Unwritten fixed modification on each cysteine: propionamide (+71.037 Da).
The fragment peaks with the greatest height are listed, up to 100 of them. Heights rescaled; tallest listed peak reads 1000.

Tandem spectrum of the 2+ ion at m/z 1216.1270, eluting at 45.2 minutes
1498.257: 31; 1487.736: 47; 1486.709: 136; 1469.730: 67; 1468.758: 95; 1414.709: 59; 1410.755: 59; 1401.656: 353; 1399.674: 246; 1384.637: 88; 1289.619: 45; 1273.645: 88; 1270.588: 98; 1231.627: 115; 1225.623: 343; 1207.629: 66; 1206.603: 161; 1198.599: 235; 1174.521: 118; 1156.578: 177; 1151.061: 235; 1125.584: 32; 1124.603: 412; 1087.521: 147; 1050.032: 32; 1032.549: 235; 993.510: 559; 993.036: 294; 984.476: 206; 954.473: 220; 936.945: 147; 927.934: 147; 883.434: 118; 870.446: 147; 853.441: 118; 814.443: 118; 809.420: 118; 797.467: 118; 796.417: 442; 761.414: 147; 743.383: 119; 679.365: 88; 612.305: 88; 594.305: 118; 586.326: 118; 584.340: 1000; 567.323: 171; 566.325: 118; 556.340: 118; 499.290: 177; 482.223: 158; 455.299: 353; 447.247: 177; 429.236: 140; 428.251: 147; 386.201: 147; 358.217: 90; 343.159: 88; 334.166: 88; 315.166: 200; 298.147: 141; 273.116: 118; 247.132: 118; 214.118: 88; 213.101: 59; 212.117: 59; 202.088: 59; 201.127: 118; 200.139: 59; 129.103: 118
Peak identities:
mz,ion
247.132,y2+
334.166,y3+
447.247,y4+
761.414,y7+
1032.549,y10+
1206.603,y11+
455.299,b4+
584.340,b5+
796.417,b7+
853.441,b8+
954.473,b9+
1124.603,b11+
1225.623,b12+
1399.674,b13+
1486.709,b14+
429.236,y4-H2O+
743.383,y7-H2O+
814.443,y8-H2O+
1289.619,y12-H2O+
566.325,b5-H2O+
567.323,b5-NH3+
993.510,b10-H2O+
870.446,b17-H2O++
927.934,b18-NH3++
984.476,b19-NH3++
1207.629,precursor-NH3++
214.118,internal NV
315.166,internal SNI
343.159,internal NVE
386.201,internal LASN
428.251,internal SNIL
Proposed peptide: KINVEPDGTGLTCSLASNILSDL - 99%
PTMs: only the fixed ones
Molecular formula: C103H175N27O38S
Calculated mass: 2430.2312 Da
Share of listed intensity explained: 60%
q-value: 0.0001
Precursor neutral mass: 2430.239 Da

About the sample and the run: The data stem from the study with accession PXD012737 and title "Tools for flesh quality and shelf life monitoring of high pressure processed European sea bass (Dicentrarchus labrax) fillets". The sample under study is from Dicentrarchus labrax. The sample: run type: pooled QC. Proteins were cut into peptides with trypsin. Data were collected on TripleTOF 5600.